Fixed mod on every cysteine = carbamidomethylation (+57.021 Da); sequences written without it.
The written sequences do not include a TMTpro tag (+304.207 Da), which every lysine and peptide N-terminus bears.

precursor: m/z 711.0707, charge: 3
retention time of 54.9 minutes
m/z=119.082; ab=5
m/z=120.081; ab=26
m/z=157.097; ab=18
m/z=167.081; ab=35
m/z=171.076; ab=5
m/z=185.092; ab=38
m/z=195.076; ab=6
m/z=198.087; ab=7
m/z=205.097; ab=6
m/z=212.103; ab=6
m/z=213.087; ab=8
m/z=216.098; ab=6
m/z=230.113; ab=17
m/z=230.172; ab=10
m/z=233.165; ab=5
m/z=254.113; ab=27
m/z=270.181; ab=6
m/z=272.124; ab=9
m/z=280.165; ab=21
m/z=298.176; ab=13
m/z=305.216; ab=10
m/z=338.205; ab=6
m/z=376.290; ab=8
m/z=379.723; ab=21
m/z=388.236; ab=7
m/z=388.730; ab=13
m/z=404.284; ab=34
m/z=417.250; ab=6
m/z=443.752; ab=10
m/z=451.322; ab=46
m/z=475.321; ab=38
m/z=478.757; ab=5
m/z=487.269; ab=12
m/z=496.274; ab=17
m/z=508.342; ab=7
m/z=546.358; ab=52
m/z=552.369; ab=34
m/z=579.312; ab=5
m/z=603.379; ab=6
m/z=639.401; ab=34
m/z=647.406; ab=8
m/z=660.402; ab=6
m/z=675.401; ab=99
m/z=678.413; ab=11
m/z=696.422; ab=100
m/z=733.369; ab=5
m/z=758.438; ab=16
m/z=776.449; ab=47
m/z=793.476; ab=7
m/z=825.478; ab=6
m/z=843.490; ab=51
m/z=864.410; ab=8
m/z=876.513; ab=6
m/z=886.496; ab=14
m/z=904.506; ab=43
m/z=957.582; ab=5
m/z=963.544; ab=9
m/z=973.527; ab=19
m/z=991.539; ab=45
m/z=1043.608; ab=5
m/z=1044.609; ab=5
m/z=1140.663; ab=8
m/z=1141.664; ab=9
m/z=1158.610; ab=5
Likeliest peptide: VAAETQSPSLFGSTK
Confidence in the match: near certain, 99%
Alternatives: nothing close
Backbone bonds with an ion: 13 of 14; Protein: Nuclear pore complex protein Nup50 (NUP50, Q9UKX7); Position in protein: 215-229; Order not fixed by the main ion series: S9-L10
Peaks accounted for: 451.322: y1+; 552.369: y2+; 639.401: y3+; 696.422: y4+; 843.490: y5+; 1043.608: y7+; 1140.663: y8+; 404.284: b1+; 475.321: b2+; 546.358: b3+; 675.401: b4+; 776.449: b5+; 904.506: b6+; 991.539: b7+; 678.413: y4-H2O+; 825.478: y5-H2O+; 758.438: b5-H2O+; 886.496: b6-H2O+; 973.527: b7-H2O+; 376.290: a1+; 647.406: a4+; 876.513: a6+; 963.544: a7+; 157.097: internal SP-CO; 167.081: internal SP-H2O; 185.092: internal SP; 198.087: internal QS-H2O; 205.097: internal FG; 212.103: internal TQ-H2O; 216.098: internal QS; 230.113: internal TQ; 254.113: internal AAE-H2O; 272.124: internal AAE; 280.165: internal PSL-H2O; 298.176: internal PSL; 120.081: Imm-F; 305.216: cleaved tag; 1044.609: y7+ iso1; 1141.664: y8+ iso1

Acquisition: Organism: Homo sapiens. Sample details: material: cells. Proteolysis was carried out with trypsin. Fragmentation used: HCD.